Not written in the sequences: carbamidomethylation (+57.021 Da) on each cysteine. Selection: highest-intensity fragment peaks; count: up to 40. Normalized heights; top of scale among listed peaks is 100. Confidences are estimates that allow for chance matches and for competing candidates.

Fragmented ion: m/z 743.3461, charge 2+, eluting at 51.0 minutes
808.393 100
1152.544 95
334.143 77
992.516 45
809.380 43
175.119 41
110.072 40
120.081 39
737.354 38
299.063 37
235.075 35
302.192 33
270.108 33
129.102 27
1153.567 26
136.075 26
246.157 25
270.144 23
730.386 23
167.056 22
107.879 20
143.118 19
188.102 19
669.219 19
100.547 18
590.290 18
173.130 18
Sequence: M(+15.99)SVCALAFTENAR
Confidence: 0.99
Modified residues: oxidation on M1
Formula: C61H100N18O21S2
Theoretical neutral mass: 1484.6752 Da
Share of listed intensity explained: 56%
Bond coverage: 8 of 12
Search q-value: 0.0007
From protein: Large ribosomal subunit protein uL15/eL18 domain-containing protein (PTTT1_LOCUS36410, A0A8J9SA13)
Precursor neutral mass: 1484.678 Da
Peak labels: y1 175.119, y2 246.157, y5 590.290, y6 737.354, y7 808.393, y9 992.516, y10 1152.544, b2 235.075, b3 334.143, b3-CH4SO 270.144, imm F 120.081

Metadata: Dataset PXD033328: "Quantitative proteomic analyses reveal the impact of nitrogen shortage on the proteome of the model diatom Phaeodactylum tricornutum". Species: Phaeodactylum tricornutum. The sample: strain: Pt1 CCMP2561; material: cells; time: 7 days. Proteolysis was carried out with trypsin. Spectra were recorded on Q Exactive HF using HCD fragmentation.